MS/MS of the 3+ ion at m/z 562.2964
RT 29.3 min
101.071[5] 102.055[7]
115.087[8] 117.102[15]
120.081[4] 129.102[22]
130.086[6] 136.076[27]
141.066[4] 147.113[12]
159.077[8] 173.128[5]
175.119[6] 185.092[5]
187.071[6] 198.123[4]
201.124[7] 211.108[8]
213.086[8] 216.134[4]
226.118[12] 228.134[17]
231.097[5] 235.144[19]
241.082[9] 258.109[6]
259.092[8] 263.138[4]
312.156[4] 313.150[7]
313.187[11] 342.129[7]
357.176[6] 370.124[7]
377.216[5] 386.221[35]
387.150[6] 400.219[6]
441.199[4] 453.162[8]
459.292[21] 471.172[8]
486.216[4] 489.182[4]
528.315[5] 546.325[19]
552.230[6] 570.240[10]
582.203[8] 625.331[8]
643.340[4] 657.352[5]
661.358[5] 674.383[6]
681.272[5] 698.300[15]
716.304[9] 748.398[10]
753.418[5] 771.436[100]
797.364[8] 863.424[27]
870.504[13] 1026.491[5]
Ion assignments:
- 147.113: y1+
- 459.292: y4+
- 546.325: y5+
- 674.383: y6+
- 771.436: y7+
- 386.221: y7++
- 870.504: y8+
- 228.134: b2+
- 357.176: b3+
- 486.216: b4+
- 716.304: b6+
- 129.102: y1-H2O+
- 130.086: y1-NH3+
- 528.315: y5-H2O+
- 657.352: y6-NH3+
- 753.418: y7-H2O+
- 377.216: y7-H2O++
- 211.108: b2-NH3+
- 698.300: b6-H2O+
- 797.364: b7-H2O+
- 173.128: internal TV-CO
- 185.092: internal SP
- 198.123: internal PQ-CO
- 201.124: internal TV
- 213.086: internal ET-H2O
- 216.134: internal SK
- 226.118: internal PQ
- 231.097: internal ET
- 241.082: internal EE-H2O
- 258.109: internal QE
- 259.092: internal EE
- 313.150: internal PQS
- 313.187: internal PSK
- 387.150: internal QEE
- 400.219: internal SPSK
- 489.182: internal EEET
- 625.331: internal PQSPSK
- 101.071: imm. Q
- 102.055: imm. E
What it could be: {"VQEEETVVPQSPSKK": 0.99}
Modifications: none
Formula: C72H121N19O27
Precursor mass error: -0.3 ppm
Intensity explained: 67%
Protein: DNA-binding protein modulo (mod, P13469)
Species: Drosophila melanogaster
Precursor neutral mass: 1683.867 Da

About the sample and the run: Organism(s): Drosophila melanogaster. The digestion used trypsin. Fragmentation was carried out by HCD, with Q Exactive as the instrument.